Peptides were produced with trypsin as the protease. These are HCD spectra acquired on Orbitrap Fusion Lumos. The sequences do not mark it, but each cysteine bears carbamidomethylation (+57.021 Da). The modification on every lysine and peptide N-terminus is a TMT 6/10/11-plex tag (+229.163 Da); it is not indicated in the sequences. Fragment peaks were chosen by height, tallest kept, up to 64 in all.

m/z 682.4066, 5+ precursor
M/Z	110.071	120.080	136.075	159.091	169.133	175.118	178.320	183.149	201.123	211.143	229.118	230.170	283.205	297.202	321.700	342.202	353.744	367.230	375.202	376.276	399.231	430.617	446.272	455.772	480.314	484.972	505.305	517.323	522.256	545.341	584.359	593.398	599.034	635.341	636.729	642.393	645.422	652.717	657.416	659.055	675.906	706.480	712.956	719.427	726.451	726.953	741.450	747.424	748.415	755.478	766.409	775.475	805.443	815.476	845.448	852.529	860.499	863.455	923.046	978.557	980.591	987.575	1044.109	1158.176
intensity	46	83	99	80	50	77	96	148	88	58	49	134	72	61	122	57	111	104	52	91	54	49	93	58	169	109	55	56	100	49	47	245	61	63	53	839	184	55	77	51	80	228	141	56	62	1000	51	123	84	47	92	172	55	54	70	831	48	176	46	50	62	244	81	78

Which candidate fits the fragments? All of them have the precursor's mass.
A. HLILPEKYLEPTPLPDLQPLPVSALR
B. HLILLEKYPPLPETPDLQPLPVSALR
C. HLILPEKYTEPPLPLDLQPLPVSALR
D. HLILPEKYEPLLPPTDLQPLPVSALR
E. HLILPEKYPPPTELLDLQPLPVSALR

The answer is E, HLILPEKYPPPTELLDLQPLPVSALR. How many b and y ions does each candidate match? 20 for A, 15 for B, 21 for C, 20 for D and 25 for E.

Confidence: near certain, 99%
Ion assignments: 110.071 is immonium H, 136.075 is immonium Y, 175.118 is y1, 183.149 is internal LP-CO, 201.123 is internal LD-CO, 211.143 is internal LP, 229.118 is internal LD, 230.170 is whole tag, 297.202 is b3^2+, 321.700 is y6^2+, 342.202 is internal LLD, 353.744 is b4^2+, 367.230 is b1, 430.617 is b7^3+, 446.272 is y4, 480.314 is b2, 484.972 is b8^3+, 517.323 is b9^3+, 522.256 is internal PPPTE, 545.341 is y5, 584.359 is internal PEK, 593.398 is b3, 635.341 is internal PPPTEL, 642.393 is y6, 645.422 is b7^2+, 706.480 is b4, 726.953 is b8^2+, 747.424 is internal PEKY, 755.478 is y7, 775.475 is b9^2+, 852.529 is y8, 923.046 is b12^2+, 978.557 is y18^2+, 980.591 is y9, 987.575 is b13^2+, 1044.109 is b14^2+, 1158.176 is b16^2+